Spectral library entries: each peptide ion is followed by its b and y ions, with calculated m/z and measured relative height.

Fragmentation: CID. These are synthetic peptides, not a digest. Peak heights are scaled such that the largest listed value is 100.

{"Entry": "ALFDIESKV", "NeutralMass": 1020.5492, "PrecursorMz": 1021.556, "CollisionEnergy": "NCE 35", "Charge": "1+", "ions": [[332.197, 4, "b3+"], [333.213, 10, "y3+"], [447.224, 53, "b4+"], [462.256, 26, "y4+"], [560.308, 53, "b5+"], [575.340, 42, "y5+"], [689.350, 98, "b6+"], [690.367, 18, "y6+"], [776.383, 100, "b7+"], [837.435, 28, "y7+"], [904.477, 67, "b8+"], [950.519, 3, "y8+"]]}

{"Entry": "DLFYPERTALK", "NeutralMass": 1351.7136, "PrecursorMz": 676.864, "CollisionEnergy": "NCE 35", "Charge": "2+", "ions": [[229.118, 11, "b2+"], [260.197, 3, "y2+"], [331.234, 14, "y3+"], [376.187, 25, "b3+"], [407.743, 12, "y7++"], [432.282, 2, "y4+"], [489.274, 26, "y8++"], [511.751, 2, "b8++"], [539.250, 4, "b4+"], [547.269, 1, "b9++"], [562.809, 32, "y9++"], [588.383, 9, "y5+"], [619.351, 56, "y10++"], [717.425, 3, "y6+"], [814.478, 100, "y7+"], [921.446, 2, "b7+"], [977.541, 25, "y8+"], [1022.494, 1, "b8+"], [1093.531, 10, "b9+"], [1124.610, 7, "y9+"], [1206.615, 16, "b10+"]]}

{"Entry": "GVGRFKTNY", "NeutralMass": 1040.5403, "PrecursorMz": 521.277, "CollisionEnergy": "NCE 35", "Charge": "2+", "ions": [[157.097, 3, "b2+"], [182.081, 4, "y1+"], [296.124, 12, "y2+"], [323.195, 3, "b6++"], [370.220, 19, "b4+"], [373.719, 12, "b7++"], [397.172, 9, "y3+"], [430.741, 69, "b8++"], [443.233, 22, "y7++"], [492.767, 4, "y8++"], [645.383, 100, "b6+"], [672.335, 7, "y5+"], [746.431, 18, "b7+"], [860.474, 3, "b8+"], [885.458, 20, "y7+"]]}

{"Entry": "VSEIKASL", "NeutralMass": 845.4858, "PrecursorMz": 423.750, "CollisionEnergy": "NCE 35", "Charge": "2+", "ions": [[132.102, 2, "y1+"], [187.108, 23, "b2+"], [219.134, 4, "y2+"], [279.168, 1, "b5++"], [290.171, 4, "y3+"], [314.687, 2, "b6++"], [316.150, 8, "b3+"], [330.700, 9, "y6++"], [358.203, 5, "b7++"], [374.216, 6, "y7++"], [418.266, 100, "y4+"], [429.234, 2, "b4+"], [531.350, 20, "y5+"], [557.329, 2, "b5+"], [628.366, 3, "b6+"], [660.393, 56, "y6+"], [715.398, 6, "b7+"], [747.425, 21, "y7+"]]}

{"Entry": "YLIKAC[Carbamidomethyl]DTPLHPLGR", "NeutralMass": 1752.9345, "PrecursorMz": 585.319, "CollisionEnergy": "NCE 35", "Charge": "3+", "ions": [[232.140, 4, "y2+"], [277.155, 14, "b2+"], [290.172, 10, "y5++"], [345.224, 4, "y3+"], [346.714, 4, "y6++"], [375.204, 2, "b6++"], [390.239, 6, "b3+"], [395.240, 18, "y7++"], [432.718, 2, "b7++"], [442.277, 73, "y4+"], [445.764, 100, "y8++"], [483.242, 4, "b8++"], [503.277, 4, "y9++"], [518.334, 8, "b4+"], [579.336, 61, "y5+"], [589.371, 2, "b5+"], [618.811, 35, "y11++"], [656.840, 31, "b11++"], [682.859, 35, "y12++"], [692.420, 10, "y6+"], [739.401, 27, "y13++"], [749.401, 4, "b6+"], [761.908, 51, "b13++"], [789.473, 16, "y7+"], [790.419, 8, "b14++"], [795.943, 6, "y14++"], [864.428, 63, "b7+"], [890.521, 2, "y8+"], [965.476, 12, "b8+"], [1175.613, 10, "b10+"]]}

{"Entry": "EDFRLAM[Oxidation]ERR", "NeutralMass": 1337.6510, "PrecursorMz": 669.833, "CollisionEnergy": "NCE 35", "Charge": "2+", "ions": [[245.077, 2, "b2+"], [339.671, 6, "y5++"], [440.205, 2, "b7++"], [460.263, 100, "y3+"], [504.726, 16, "b8++"], [548.246, 2, "b4+"], [605.311, 5, "y9++"], [607.298, 53, "y4+"], [661.330, 67, "b5+"], [732.367, 9, "b6+"], [791.419, 1, "y6+"], [879.403, 19, "b7+"], [947.520, 1, "y7+"], [1209.616, 1, "y9+"]]}

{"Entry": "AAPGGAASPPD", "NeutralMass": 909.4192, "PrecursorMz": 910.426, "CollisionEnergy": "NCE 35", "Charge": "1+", "ions": [[328.150, 33, "y3+"], [354.177, 9, "b5+"], [415.182, 6, "y4+"], [425.214, 4, "b6+"], [486.219, 1, "y5+"], [496.251, 10, "b7+"], [557.257, 1, "y6+"], [583.283, 67, "b8+"], [680.336, 7, "b9+"], [768.352, 100, "y9+"], [777.389, 2, "b10+"]]}

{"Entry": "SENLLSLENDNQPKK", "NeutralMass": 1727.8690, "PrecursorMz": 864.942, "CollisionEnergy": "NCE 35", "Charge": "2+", "ions": [[331.125, 8, "b3+"], [372.261, 16, "y3+"], [444.209, 14, "b4+"], [500.319, 2, "y4+"], [557.293, 10, "b5+"], [586.799, 3, "y10++"], [614.362, 22, "y5+"], [643.341, 5, "y11++"], [644.325, 21, "b6+"], [699.883, 7, "y12++"], [729.389, 7, "y6+"], [756.904, 20, "y13++"], [757.409, 11, "b7+"], [791.889, 1, "b14++"], [821.426, 2, "y14++"], [843.432, 31, "y7+"], [886.452, 3, "b8+"], [972.474, 40, "y8+"], [1000.495, 2, "b9+"], [1085.559, 34, "y9+"], [1115.521, 10, "b10+"], [1172.591, 100, "y10+"], [1229.564, 2, "b11+"], [1285.675, 31, "y11+"], [1357.623, 16, "b12+"], [1398.759, 3, "y12+"], [1582.771, 3, "b14+"]]}